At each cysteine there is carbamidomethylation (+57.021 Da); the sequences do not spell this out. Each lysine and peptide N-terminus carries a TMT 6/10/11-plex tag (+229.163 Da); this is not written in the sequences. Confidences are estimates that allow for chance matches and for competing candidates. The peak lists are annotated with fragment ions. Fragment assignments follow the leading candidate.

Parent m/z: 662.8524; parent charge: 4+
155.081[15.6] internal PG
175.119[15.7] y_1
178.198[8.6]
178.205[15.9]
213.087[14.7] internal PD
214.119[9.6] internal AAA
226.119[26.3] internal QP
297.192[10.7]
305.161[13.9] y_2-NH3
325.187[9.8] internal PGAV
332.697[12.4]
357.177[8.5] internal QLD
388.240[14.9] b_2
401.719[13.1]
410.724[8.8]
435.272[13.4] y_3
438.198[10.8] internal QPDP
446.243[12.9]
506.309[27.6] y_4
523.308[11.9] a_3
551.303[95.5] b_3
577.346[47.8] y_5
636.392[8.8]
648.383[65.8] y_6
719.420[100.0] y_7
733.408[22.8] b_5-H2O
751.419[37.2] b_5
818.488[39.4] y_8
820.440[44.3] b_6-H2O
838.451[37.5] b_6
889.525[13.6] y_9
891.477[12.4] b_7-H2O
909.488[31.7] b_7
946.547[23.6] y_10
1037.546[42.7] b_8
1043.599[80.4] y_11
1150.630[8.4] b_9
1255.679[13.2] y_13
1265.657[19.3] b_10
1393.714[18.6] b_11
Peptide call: ASYISSAQLDQPDPGAVAAAAIFR (prob. 0.99)
Precursor mass error: -0.1 ppm
Share of listed intensity explained: 91%
Backbone bonds with an ion: 19 of 23
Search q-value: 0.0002
Species: Mus musculus
Measured neutral mass: 2647.380 Da

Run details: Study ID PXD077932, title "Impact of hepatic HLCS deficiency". Sample source (organism): Mus musculus. Sample details: run type: fraction series; material: liver; genotype: Hlcs floxed; time: 24 h fasted; tmt mix: eGFP-injected control and iCre-injected Hlcs liver knockout; fraction: 5. The proteins underwent trypsin digestion. The instrument was Orbitrap Fusion Lumos, and the fragmentation method was HCD.